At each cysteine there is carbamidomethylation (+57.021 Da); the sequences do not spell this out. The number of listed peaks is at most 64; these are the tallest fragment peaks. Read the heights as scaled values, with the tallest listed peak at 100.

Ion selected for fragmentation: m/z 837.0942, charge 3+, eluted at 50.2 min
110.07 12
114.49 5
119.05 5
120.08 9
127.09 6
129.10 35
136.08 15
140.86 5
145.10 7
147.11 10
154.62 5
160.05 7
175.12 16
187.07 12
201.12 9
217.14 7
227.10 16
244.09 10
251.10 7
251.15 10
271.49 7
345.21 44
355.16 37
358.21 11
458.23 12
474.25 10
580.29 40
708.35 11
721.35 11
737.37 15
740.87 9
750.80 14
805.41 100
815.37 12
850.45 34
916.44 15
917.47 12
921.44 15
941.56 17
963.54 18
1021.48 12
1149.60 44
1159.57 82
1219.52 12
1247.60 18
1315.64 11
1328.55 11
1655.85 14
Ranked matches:
- KYMNSLLIGELSPEQPSFEPTK as its M+1 isotope, probability 0.90
Elemental formula: C113H178N26O36S
Theoretical neutral mass: 2507.2618 Da
Intensity explained: 64%
Bond coverage: 8 of 21
Source protein: Acyl-CoA (8-3)-desaturase (FADS1, O60427)
Location: 83-104
Protein's organism: Homo sapiens
Peak identities:
| m/z | ion |
|---|---|
| 120.08 | F immonium |
| 129.10 | y1-H2O+ |
| 136.08 | Y immonium |
| 147.11 | y1+ |
| 187.07 | internal GE |
| 201.12 | internal SL |
| 227.10 | internal PE |
| 345.21 | y3+ |
| 355.16 | internal PEQ |
| 458.23 | y8-H2O++ |
| 580.29 | y10++ |
| 737.37 | b6+ |
| 805.41 | y7+ |
| 850.45 | b7+ |
| 916.44 | y8-NH3+ |
| 963.54 | b8+ |
| 1149.60 | b10+ |
| 1159.57 | y10+ |

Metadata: Sample source (organism): Homo sapiens. The proteins had been digested by trypsin. Method used for fragmentation: HCD.